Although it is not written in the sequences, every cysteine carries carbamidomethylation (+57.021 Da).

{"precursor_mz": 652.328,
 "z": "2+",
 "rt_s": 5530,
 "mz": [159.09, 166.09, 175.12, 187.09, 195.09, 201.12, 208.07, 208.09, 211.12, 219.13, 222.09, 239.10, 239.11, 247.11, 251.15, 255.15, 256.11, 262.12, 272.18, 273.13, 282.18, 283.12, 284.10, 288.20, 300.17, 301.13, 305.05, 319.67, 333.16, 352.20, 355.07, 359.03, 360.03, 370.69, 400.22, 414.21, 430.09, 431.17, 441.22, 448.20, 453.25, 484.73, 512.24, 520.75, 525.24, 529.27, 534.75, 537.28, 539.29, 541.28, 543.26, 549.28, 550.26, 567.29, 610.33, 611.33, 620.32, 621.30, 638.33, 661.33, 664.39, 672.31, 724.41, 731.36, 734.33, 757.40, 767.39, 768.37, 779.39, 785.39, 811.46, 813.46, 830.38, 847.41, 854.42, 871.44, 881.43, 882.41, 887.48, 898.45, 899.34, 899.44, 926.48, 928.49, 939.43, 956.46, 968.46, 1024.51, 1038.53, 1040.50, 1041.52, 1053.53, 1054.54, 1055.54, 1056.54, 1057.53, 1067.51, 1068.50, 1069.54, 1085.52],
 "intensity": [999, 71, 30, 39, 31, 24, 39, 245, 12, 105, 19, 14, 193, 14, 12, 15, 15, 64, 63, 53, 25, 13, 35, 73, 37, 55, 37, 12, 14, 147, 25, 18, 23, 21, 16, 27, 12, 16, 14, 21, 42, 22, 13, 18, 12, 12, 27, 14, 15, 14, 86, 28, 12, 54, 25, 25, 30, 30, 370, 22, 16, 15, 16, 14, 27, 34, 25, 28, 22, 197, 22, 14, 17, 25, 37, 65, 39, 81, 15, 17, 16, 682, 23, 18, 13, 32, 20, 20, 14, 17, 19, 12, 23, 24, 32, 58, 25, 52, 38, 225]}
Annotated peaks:
219.13  y2 +LS
239.11  b2 +TH
352.20  b3 +I
453.25  b4 +T
567.29  b5 +N
638.33  b6 +A
319.67  b6^2
785.39  b7 +F
899.44  b8 +N
1085.52  b9 +W
543.26  b9^2
201.12  y2-18
549.28  b5-18
550.26  b5-17
620.32  b6-18
621.30  b6-17
767.39  b7-18
768.37  b7-17
881.43  b8-18
882.41  b8-17
441.22  b8-18^2
1067.51  b9-18
1068.50  b9-17
534.75  b9-17^2
211.12  a2
610.33  a6
757.40  a7
871.44  a8
1057.53  a9
251.15  internal-HI
262.12  internal-FN
272.18  internal-WL-28
273.13  internal-NW-28
300.17  internal-WL
301.13  internal-NW
333.16  internal-NAF
400.22  internal-ITNA
414.21  internal-NWL
448.20  internal-FNW
159.09  W immonium
Candidates:
1. THITNAFNWLS	99%
Modifications: none
Chemical formula: C60H86N16O17
Monoisotopic mass: 1302.6357 Da
Backbone bonds with an ion: 8 of 10
Source protein: Pregnancy zone protein (Pzp, Q61838)
Protein positions: 1074-1084
Protein's organism: Mus musculus
Measured neutral mass: 1302.641 Da
Cleavage: one end was not made by the enzyme
Residues whose order the peaks leave open: T1-H2, L10-S11

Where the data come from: Sample species: Mus musculus. The sample: material: cerebrospinal fluid. The peptides come from proteins digested with trypsin. Run on Q Exactive HF, fragmented with HCD.